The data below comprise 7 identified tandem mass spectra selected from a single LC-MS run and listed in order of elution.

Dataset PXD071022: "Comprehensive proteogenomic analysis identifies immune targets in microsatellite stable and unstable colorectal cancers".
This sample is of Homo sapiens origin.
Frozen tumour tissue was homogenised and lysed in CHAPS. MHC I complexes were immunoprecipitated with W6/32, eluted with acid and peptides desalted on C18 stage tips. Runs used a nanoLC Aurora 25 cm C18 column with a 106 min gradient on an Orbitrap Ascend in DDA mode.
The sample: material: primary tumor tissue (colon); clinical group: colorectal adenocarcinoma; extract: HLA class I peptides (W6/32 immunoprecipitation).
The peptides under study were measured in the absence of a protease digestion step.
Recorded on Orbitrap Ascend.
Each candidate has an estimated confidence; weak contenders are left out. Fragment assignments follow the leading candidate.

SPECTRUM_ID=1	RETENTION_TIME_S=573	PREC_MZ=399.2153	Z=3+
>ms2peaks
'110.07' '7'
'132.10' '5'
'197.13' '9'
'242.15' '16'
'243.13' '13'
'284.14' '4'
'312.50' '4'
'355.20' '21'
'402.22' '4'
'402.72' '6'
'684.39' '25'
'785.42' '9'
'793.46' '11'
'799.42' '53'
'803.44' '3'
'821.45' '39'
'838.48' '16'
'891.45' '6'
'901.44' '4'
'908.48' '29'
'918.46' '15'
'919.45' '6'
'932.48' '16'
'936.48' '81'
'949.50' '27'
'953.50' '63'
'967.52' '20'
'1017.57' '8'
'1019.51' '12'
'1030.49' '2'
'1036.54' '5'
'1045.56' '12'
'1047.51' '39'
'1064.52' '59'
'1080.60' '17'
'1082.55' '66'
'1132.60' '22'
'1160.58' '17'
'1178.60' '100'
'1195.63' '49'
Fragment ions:
936.48: b7
799.42: b6
1195.63: prec
1047.51: b8-NH3
908.48: a7
684.39: b5
1080.60: y8
242.15: y2-H2O
918.46: b7-H2O
243.13: y2-NH3
110.07: imm. H
919.45: b7-NH3
132.10: y1
Best candidate: DQRKRDHQL
Posterior probability: 99%
Other possibilities: n/a
Elemental formula: C48H82N20O16; Backbone bonds with an ion: 5 of 8; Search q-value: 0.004; Taxon: Homo sapiens; Measured neutral mass: 1194.624 Da; Residues the ladder does not order: Q2-R5

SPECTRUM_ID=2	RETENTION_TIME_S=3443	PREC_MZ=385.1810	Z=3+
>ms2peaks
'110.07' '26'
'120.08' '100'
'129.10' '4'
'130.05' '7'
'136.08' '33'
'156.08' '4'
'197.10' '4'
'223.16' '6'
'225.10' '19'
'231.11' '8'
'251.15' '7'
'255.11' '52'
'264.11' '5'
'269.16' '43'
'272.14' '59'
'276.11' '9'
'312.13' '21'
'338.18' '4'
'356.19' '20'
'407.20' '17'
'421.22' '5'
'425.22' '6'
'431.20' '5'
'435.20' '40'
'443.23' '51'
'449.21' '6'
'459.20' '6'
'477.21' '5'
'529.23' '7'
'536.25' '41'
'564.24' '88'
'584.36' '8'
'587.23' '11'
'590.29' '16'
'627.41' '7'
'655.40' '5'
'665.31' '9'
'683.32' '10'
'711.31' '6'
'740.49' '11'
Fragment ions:
120.08: imm. F
564.24: b4
272.14: b2
255.11: b2-NH3
443.23: y4
269.16: y2
536.25: a4
435.20: b3
136.08: imm. Y
110.07: imm. H
312.13: int(SSH)
356.19: y3
225.10: int(SH)
407.20: a3
590.29: y5
683.32: a5
251.15: y2-H2O
425.22: y4-H2O
711.31: b5
449.21: int(RYE)
459.20: int(FSSH)
431.20: int(RYE-H2O)
338.18: y3-H2O
197.10: int(SH-CO)
Best candidate: DRYEFSSHI
Posterior probability: 99%
Other possibilities: n/a
Elemental formula: C51H72N14O17; Backbone bonds with an ion: 6 of 8; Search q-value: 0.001; Measured neutral mass: 1152.521 Da; Residues the ladder does not order: D1-R2, H8-I9

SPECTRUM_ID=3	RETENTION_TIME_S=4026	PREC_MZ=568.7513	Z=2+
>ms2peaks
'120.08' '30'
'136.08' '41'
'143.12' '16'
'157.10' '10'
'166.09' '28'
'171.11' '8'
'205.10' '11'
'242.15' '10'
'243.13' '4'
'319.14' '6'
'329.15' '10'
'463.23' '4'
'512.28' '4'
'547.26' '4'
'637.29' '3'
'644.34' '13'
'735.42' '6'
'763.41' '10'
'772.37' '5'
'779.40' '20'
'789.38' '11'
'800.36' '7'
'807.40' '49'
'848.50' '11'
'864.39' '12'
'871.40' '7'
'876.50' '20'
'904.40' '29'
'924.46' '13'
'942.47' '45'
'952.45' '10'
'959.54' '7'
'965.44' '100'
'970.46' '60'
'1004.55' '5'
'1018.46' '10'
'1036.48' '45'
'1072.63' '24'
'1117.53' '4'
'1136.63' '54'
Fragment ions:
136.08: imm. Y
904.40: y7
789.38: y6
205.10: a2
800.36: b7-H2O
319.14: y2
547.26: y4
Best candidate: TMDELVEHY
Posterior probability: 90%
Other possibilities: n/a
Elemental formula: C49H73N11O18S; Backbone bonds with an ion: 4 of 8; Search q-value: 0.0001; Taxon: Homo sapiens; Measured neutral mass: 1135.488 Da; Residues the ladder does not order: T1-M2, E4-L5, V6-E7, H8-Y9
Likely co-fragmented peptide: VATTRDYYF, 2+, precursor 568.28. Ions: y1 166.09, b2 171.11, y2 329.15, b6 644.34, b7 807.40, y6 864.39, y7 965.44, b8 970.46, y8 1036.48

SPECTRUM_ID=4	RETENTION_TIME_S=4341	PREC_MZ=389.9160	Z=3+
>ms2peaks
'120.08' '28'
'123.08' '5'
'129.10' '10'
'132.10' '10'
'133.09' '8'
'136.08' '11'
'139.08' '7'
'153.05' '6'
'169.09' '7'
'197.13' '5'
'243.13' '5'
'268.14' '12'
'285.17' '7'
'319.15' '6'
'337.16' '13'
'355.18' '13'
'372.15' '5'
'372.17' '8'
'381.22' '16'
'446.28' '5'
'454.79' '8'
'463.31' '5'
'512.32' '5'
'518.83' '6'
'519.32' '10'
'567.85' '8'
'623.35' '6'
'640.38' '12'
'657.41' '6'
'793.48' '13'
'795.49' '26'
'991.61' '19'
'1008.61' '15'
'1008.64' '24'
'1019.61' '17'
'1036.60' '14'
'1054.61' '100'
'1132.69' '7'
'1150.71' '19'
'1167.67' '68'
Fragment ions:
795.49: b6
1019.61: b8-NH3
381.22: b3-NH3
268.14: b2-NH3
640.38: y5-NH3
132.10: y1
454.79: b7++
285.17: b2
518.83: b8++
657.41: y5
243.13: y2-NH3
512.32: y4-NH3
446.28: b7-NH3++
Best candidate: QRILQRLQL
Posterior probability: 99%
Other possibilities: n/a
Elemental formula: C51H94N18O13; Backbone bonds with an ion: 5 of 8; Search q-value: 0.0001; Taxon: Homo sapiens; Measured neutral mass: 1166.726 Da; Residues the ladder does not order: Q1-R2, Q5-R6

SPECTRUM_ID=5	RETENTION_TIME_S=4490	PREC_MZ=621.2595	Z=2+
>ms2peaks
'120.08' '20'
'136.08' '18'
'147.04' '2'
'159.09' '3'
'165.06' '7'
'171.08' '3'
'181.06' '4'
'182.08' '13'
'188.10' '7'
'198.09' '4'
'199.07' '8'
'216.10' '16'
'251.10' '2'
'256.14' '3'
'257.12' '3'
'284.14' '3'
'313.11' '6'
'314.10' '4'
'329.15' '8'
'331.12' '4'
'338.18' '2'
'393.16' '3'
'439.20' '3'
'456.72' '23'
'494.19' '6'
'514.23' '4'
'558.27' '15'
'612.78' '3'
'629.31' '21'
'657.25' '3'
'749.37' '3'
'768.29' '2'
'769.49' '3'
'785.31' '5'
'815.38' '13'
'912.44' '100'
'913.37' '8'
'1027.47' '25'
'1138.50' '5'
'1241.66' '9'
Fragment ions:
120.08: imm. F
136.08: imm. Y
182.08: y1
329.15: y2
913.37: b7
494.19: b4
785.31: b6
439.20: y3-H2O
657.25: b5
768.29: b6-NH3
251.10: b2
Best candidate: YSQDYQQFY
Posterior probability: 99%
Other possibilities: n/a
Elemental formula: C58H72N12O19; Backbone bonds with an ion: 6 of 8; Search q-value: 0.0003; Taxon: Homo sapiens; Measured neutral mass: 1240.504 Da; Residues the ladder does not order: Y1-S2, Q3-D4
Likely co-fragmented peptide: NTDPWAGYRY, 2+, precursor 621.78. Ions: b2 216.10, b3 331.12, y2 338.18, y4 558.27, y5 629.31, y6 815.38, y7 912.44, y8 1027.47

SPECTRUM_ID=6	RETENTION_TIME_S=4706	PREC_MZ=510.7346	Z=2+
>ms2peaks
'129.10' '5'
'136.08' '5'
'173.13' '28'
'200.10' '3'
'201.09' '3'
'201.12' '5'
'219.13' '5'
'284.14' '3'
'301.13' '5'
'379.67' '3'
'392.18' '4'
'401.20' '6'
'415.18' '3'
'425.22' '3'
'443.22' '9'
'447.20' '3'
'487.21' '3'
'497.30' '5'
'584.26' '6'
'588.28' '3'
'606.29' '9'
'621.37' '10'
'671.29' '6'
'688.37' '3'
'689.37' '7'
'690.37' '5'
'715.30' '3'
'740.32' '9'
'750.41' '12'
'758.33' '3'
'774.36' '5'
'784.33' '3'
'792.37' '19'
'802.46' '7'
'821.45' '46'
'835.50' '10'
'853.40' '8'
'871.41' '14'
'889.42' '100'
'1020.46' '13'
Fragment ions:
889.42: y7
792.37: y6
871.41: y7-H2O
1020.46: prec
443.22: y4
606.29: y5
671.29: int(PWYHS)
584.26: int(PWYH)
774.36: y6-H2O
219.13: y2
201.12: y2-H2O
136.08: imm. Y
301.13: int(YH)
487.21: int(WYH)
715.30: b5
588.28: y5-H2O
425.22: y4-H2O
758.33: int(PWYHSS)
784.33: b6-H2O
447.20: int(PWY)
415.18: b3
284.14: int(PW)
Best candidate: MPWYHSSL
Posterior probability: 99%
Other possibilities: n/a
Elemental formula: C48H65N11O12S; Backbone bonds with an ion: 6 of 7; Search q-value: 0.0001; Taxon: Homo sapiens; Measured neutral mass: 1019.455 Da; Residues the ladder does not order: S7-L8
Likely co-fragmented peptide: SLAEGRLYL, 2+, precursor 511.29. Ions: b4 401.20, y5 621.37, y6 750.41, y7 821.45

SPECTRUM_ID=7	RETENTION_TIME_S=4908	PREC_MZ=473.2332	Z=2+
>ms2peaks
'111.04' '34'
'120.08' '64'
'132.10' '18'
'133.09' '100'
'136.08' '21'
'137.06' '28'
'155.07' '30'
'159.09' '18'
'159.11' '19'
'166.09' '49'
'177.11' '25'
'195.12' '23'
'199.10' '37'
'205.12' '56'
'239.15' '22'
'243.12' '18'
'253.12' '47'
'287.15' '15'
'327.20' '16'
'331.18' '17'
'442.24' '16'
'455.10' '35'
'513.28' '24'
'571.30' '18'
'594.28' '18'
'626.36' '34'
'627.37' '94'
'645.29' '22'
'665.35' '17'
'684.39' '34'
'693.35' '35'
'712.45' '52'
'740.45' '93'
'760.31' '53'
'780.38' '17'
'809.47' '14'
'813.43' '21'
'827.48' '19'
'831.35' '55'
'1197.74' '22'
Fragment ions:
120.08: imm. F
166.09: y1
253.12: y2
693.35: b7
159.09: imm. W
594.28: b6
665.35: a7
780.38: b8
Best candidate: GGWVHGVSF
Posterior probability: 90%
Other possibilities: n/a
Elemental formula: C45H60N12O11; Backbone bonds with an ion: 3 of 8; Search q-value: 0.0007; Taxon: Homo sapiens; Measured neutral mass: 944.452 Da; Residues the ladder does not order: G1-G6